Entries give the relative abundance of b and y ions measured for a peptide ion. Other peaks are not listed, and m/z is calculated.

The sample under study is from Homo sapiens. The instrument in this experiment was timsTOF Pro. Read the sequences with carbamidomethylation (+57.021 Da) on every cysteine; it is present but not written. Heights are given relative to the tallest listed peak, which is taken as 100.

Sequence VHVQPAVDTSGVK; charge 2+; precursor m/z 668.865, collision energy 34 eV
237.135 98 b2
303.203 14 y3
336.203 97 b3
390.235 12 y4
464.262 100 b4
491.282 36 y5
606.309 20 y6
632.352 5 b6
705.378 2 y7
731.420 10 b7
776.415 10 y8
846.447 3 b8
873.468 62 y9
947.495 5 b9
1001.526 36 y10
1091.548 5 b11
1100.595 37 y11
1190.616 7 b12

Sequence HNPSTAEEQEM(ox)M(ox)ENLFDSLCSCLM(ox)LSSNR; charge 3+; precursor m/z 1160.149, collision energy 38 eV
252.109 40 b2
289.162 11 y2
376.194 27 y3
436.194 24 b4
463.226 100 y4
537.242 9 b5
542.250 38 y9^2+
576.310 43 y5
608.279 26 b6
622.265 28 y10^2+
678.807 45 y11^2+
709.272 10 b12^2+
723.345 30 y6
737.321 12 b7
773.793 31 b13^2+
779.837 36 y13^2+
830.814 15 b14^2+
836.429 18 y7
853.371 27 y14^2+
866.364 13 b8
887.356 27 b15^2+
960.891 23 b16^2+
966.934 12 y16^2+
994.422 35 b9
996.460 22 y8
1018.404 25 b17^2+
1031.456 16 y17^2+
1061.920 11 b18^2+
1083.492 29 y9
1118.462 20 b19^2+
1123.465 14 b10
1178.491 30 y19^2+
1198.477 25 b20^2+
1241.993 18 b21^2+
1243.012 13 y20^2+
1243.523 15 y10
1270.500 10 b11
1356.607 25 y11
1378.551 10 b23^2+
1417.536 4 b12
1436.084 15 y23^2+
1452.068 20 b24^2+
1508.610 19 b25^2+
1546.578 5 b13
1552.126 21 b26^2+

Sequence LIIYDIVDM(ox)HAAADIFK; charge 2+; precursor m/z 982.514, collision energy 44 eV
227.175 32 b2
294.181 40 y2
340.259 31 b3
407.265 33 y3
503.323 22 b4
522.292 31 y4
593.329 22 y5
618.350 100 b5
664.366 48 y6
731.434 35 b6
735.404 22 y7
830.502 18 b7
872.462 18 y8
945.529 12 b8
1019.498 4 y9
1092.565 16 b9
1134.525 24 y10
1229.623 8 b10
1233.593 18 y11
1300.661 16 b11
1346.677 10 y12
1461.704 13 y13
1557.762 4 b14

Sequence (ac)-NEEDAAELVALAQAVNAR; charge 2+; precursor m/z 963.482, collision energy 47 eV
246.156 10 y2
286.103 27 b2
360.199 41 y3
415.146 21 b3
459.267 46 y4
530.173 52 b4
530.305 30 y5
601.210 100 b5
658.363 47 y6
672.247 77 b6
729.400 86 y7
801.290 44 b7
842.484 46 y8
913.521 54 y9
914.374 26 b8
1012.590 32 y10
1013.442 19 b9
1084.479 13 b10
1125.674 18 y11
1197.563 8 b11
1254.716 11 y12
1268.600 16 b12
1325.754 24 y13
1396.791 10 y14

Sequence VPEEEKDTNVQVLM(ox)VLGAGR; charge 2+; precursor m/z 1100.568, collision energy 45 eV
360.199 38 y4
455.214 43 b4
473.283 42 y5
572.352 37 y6
584.256 28 b5
712.351 100 b6
719.387 18 y7
827.378 8 b7
832.471 45 y8
931.539 35 y9
1042.469 18 b9
1059.598 58 y10
1141.537 35 b10
1269.596 9 b11
1373.757 8 y13
1481.748 19 b13
1628.784 8 b14

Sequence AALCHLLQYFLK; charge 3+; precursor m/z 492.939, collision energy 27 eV
407.265 44 y3
531.311 59 y8^2+
553.255 43 b5
570.329 52 y4
611.326 100 y9^2+
666.339 74 b6
667.868 78 y10^2+
698.387 55 y5
811.471 47 y6